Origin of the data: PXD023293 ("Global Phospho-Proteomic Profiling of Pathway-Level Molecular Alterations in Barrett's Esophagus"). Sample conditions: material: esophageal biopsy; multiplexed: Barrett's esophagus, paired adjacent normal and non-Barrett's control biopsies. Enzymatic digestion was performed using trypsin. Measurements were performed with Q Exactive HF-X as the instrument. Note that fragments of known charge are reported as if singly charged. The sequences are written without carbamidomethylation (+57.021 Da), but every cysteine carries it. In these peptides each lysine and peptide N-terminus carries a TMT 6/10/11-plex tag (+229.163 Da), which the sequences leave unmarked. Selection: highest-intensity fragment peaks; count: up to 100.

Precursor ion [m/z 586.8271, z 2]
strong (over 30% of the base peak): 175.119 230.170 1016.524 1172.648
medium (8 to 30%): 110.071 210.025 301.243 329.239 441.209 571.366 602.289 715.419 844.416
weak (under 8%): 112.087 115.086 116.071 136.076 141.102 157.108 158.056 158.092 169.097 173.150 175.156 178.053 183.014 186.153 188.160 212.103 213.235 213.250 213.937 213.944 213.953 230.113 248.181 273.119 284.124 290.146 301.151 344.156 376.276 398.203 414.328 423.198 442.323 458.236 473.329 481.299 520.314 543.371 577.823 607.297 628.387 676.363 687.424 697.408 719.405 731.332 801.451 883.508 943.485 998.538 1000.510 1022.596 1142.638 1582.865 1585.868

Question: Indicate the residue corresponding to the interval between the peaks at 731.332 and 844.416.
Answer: They sit 113.084 apart, and that matches leucine or isoleucine (L/I) (residue mass 113.084).

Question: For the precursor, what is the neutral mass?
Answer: 1171.640 Da. Working: subtract the proton mass 1.00728 from the m/z, then multiply by 2.

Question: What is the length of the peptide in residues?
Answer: 9 residues long.

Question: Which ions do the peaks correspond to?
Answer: 175.119 (y1), 290.146 (y2), 458.236 (y4), 602.289 (y6), 731.332 (y7), 844.416 (y8), 329.239 (b1), 442.323 (b2), 571.366 (b3), 628.387 (b4), 715.419 (b5), 883.508 (b7), 998.538 (b8), 157.108 (y1-18), 158.092 (y1-17), 273.119 (y2-17), 344.156 (y3-17), 441.209 (y4-17), 697.408 (b5-18), 301.243 (a1), 414.328 (a2), 543.371 (a3), 687.424 (a5), 577.823 (parent-18^2), 1172.648 (parent), 141.102 (internal PA-28), 169.097 (internal PA), 284.124 (internal PAD), 112.087 (immonium R-17), 230.170 (whole tag)

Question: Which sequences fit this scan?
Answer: VIEGSPADR, confident, 99%

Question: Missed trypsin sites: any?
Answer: The peptide contains none.